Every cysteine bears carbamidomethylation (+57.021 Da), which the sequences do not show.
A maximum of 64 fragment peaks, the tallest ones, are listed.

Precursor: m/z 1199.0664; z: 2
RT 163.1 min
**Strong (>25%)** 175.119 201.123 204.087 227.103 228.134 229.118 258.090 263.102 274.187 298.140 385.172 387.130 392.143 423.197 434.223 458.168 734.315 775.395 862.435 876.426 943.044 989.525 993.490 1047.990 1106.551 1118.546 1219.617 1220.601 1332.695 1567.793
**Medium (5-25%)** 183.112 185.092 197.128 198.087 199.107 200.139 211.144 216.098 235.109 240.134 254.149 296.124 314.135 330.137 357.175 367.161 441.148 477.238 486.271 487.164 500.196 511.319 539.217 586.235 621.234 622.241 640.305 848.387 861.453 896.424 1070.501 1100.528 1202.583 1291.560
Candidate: IDSSDPESAYITELTNNIASEK
Chance of being right: 0.90
Precursor error: -2.0 ppm
Share of listed intensity explained: 23%
Bonds covered: 6 of 21
Observed mass: 2396.118 Da
Stretches of unproven order: I1-D2, S3-Y10, T12-E13, L14-T15, N16-I18, A19-K22
Matched peaks:
- 434.223: y4
- 775.395: y7
- 989.525: y9
- 1219.617: y11
- 1332.695: y12
- 229.118: b2
- 1202.583: y11-NH3
- 298.140: b3-H2O
- 385.172: b4-H2O
- 500.196: b5-H2O
- 201.123: a2
- 296.124: internal PES-H2O
- 314.135: internal PES

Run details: Source organism: Schistosoma mansoni. Experimental condition: material: male posterior third (back end); time: adult, 45 days after mouse infection; sex: male. The proteins had been digested by trypsin.